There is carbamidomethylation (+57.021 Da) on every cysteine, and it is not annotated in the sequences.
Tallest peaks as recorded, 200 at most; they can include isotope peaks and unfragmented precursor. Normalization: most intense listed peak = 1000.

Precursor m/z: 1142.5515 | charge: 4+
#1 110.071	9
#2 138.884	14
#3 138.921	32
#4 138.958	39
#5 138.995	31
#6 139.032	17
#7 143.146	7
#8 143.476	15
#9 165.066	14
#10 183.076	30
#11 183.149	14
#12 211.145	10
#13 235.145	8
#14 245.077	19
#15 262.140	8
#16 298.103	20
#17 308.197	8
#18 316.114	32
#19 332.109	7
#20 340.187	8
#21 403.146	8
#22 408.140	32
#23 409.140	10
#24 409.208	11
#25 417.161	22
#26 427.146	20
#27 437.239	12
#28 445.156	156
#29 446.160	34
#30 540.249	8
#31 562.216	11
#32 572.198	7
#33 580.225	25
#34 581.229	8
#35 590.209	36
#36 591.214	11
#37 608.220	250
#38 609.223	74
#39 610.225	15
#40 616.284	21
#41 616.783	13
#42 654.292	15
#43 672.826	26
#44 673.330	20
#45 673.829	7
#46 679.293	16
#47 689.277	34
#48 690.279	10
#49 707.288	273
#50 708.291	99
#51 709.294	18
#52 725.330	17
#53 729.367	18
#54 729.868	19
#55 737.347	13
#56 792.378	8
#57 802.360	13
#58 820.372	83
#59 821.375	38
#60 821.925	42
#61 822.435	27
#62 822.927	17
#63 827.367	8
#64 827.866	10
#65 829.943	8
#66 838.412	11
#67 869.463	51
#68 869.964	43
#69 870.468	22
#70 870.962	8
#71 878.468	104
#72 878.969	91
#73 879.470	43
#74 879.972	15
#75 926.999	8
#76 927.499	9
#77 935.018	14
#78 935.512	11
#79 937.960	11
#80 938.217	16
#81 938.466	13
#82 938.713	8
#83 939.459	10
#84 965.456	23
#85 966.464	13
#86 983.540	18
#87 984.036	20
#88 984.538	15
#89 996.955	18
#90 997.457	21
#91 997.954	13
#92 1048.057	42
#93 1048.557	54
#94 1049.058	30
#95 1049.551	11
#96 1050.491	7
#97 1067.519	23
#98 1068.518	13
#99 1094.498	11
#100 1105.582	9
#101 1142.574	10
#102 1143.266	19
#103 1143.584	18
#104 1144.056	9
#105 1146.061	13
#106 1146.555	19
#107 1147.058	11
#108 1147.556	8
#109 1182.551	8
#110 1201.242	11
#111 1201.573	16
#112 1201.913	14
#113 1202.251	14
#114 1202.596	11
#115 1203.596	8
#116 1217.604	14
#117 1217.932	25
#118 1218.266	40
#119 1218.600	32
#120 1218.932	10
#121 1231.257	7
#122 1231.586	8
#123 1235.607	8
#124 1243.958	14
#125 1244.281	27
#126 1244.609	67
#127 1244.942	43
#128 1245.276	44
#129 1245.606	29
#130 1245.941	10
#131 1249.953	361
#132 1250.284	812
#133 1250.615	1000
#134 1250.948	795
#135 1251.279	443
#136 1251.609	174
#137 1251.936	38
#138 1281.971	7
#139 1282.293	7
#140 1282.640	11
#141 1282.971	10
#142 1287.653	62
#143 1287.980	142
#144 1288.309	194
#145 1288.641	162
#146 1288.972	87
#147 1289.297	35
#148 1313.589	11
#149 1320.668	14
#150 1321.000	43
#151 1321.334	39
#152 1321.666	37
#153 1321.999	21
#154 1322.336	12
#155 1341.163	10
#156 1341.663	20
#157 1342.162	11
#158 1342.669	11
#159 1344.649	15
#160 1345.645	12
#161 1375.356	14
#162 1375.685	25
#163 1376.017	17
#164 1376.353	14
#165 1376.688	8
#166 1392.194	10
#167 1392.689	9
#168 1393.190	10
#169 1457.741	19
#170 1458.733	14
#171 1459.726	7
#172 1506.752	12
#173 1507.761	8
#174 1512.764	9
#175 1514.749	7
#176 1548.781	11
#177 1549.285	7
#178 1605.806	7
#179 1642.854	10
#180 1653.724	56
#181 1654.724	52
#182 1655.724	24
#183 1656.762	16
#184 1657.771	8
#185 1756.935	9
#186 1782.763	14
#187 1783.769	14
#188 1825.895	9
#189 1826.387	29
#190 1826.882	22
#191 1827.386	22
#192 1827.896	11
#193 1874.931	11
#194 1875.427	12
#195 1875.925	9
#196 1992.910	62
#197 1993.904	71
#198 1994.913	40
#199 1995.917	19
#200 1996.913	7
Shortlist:
1) [Acetyl]-ASDEYVLPPLEANDLDEHLIGKLPIEPNEMDQTLANMFDK, 90%
Modified residues: acetylation on the N-terminus | Calculated monoisotopic mass: 4566.1822 Da | Bond coverage: 20 of 39 | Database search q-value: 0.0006 | Source protein: Condensin complex subunit dpy-26 (dpy-26, G5EGE9) | Protein positions: 444-483 | Species: Caenorhabditis elegans | Precursor neutral mass: 4566.177 Da
Peak identities:
| m/z | ion |
|---|---|
| 262.140 | y2 |
| 409.208 | y3 |
| 540.249 | y4 |
| 654.292 | y5 |
| 725.330 | y6 |
| 838.412 | y7 |
| 1067.519 | y9 |
| 1182.551 | y10 |
| 1313.589 | y11 |
| 1653.724 | y14 |
| 827.367 | y14²⁺ |
| 1782.763 | y15 |
| 1992.910 | y17 |
| 996.955 | y17²⁺ |
| 1146.061 | y20²⁺ |
| 1392.194 | y24²⁺ |
| 1825.895 | y32²⁺ |
| 1217.604 | y32³⁺ |
| 1249.953 | y33³⁺ |
| 1287.653 | y34³⁺ |
| 1320.668 | y35³⁺ |
| 316.114 | b3 |
| 445.156 | b4 |
| 608.220 | b5 |
| 707.288 | b6 |
| 820.372 | b7 |
| 1457.741 | b26²⁺ |
| 1050.491 | y9-NH3 |
| 183.076 | b2-H2O |
| 298.103 | b3-H2O |
| 427.146 | b4-H2O |
| 590.209 | b5-H2O |
| 689.277 | b6-H2O |
| 802.360 | b7-H2O |
| 417.161 | a4 |
| 580.225 | a5 |
| 679.293 | a6 |
| 792.378 | a7 |
| 183.149 | internal-LP-CO |
| 211.145 | internal-LP |
| 245.077 | internal-DE |
| 308.197 | internal-LPP |
| 332.109 | internal-SDE |
| 340.187 | internal-PLE |
| 408.140 | internal-DEY |
| 437.239 | internal-PPLE |
| 110.071 | Imm-H |
| 409.140 | internal-DEY 13C |
| 446.160 | b4 13C |
| 581.229 | a5 13C |
| 591.214 | b5-H2O 13C |
| 609.223 | b5 13C |
| 610.225 | b5 13C2 |
| 690.279 | b6-H2O 13C |
| 708.291 | b6 13C |
| 709.294 | b6 13C2 |
| 821.375 | b7 13C |
| 827.866 | y14²⁺ 13C |
| 997.457 | y17²⁺ 13C |
| 997.954 | y17²⁺ 13C2 |
| 1068.518 | y9 13C |
| 1146.555 | y20²⁺ 13C |
| 1147.058 | y20²⁺ 13C2 |
| 1147.556 | y20²⁺ 13C3 |
| 1217.932 | y32³⁺ 13C |
| 1218.266 | y32³⁺ 13C2 |
| 1218.600 | y32³⁺ 13C3 |
| 1250.284 | y33³⁺ 13C |
| 1250.615 | y33³⁺ 13C2 |
| 1250.948 | y33³⁺ 13C3 |
| 1287.980 | y34³⁺ 13C |
| 1288.309 | y34³⁺ 13C2 |
| 1288.641 | y34³⁺ 13C3 |
| 1321.000 | y35³⁺ 13C |
| 1321.334 | y35³⁺ 13C2 |
| 1321.666 | y35³⁺ 13C3 |
| 1392.689 | y24²⁺ 13C |
| 1393.190 | y24²⁺ 13C2 |
| 1654.724 | y14 13C |
| 1655.724 | y14 13C2 |
| 1783.769 | y15 13C |
| 1826.387 | y32²⁺ 13C |
| 1826.882 | y32²⁺ 13C2 |
| 1827.386 | y32²⁺ 13C3 |
| 1993.904 | y17 13C |
| 1994.913 | y17 13C2 |
| 1995.917 | y17 13C3 |

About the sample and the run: The sample was obtained from Caenorhabditis elegans. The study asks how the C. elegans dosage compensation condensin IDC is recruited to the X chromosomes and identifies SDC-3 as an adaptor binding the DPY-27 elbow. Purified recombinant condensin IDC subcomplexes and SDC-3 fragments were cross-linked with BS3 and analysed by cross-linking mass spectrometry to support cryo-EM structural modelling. Conditions of this sample: treatment: BS3 cross-linking; dose: 0.5 mM BS3; extract: in-gel trypsin digest of cross-linked bands. Proteins were subjected to digestion with trypsin. Acquisition instrument: Orbitrap Ascend.